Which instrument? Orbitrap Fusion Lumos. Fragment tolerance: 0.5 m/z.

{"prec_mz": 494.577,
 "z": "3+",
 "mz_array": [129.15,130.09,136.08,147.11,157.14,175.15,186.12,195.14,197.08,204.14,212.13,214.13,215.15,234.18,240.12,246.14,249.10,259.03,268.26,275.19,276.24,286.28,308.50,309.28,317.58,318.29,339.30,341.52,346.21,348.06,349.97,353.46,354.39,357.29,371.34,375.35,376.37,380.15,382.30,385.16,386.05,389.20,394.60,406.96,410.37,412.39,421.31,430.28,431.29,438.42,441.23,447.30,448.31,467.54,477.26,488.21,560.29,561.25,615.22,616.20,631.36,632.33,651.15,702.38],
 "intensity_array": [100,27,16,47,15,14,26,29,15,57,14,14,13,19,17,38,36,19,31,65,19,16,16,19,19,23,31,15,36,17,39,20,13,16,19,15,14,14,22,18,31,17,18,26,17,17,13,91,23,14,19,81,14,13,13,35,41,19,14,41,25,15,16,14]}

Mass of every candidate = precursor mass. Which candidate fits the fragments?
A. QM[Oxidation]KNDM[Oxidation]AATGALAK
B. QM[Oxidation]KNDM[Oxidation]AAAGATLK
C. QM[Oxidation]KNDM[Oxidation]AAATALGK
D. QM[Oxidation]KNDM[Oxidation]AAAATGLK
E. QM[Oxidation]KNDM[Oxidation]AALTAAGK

E. b and y ions matched to peaks: 7 for A, 7 for B, 7 for C, 6 for D and 10 for E.

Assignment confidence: firm
Identified fragments: {"y1-18": 129.15, "y5": 447.30, "y3": 275.19, "y2": 204.14, "y1": 147.11, "y6": 560.29, "b5-17": 616.20, "y4": 346.21, "y2-18": 186.12, "y7": 631.36, "y6 iso1": 561.25, "b2-17": 259.03, "y5 iso1": 448.31, "y8": 702.38, "b5-18": 615.22}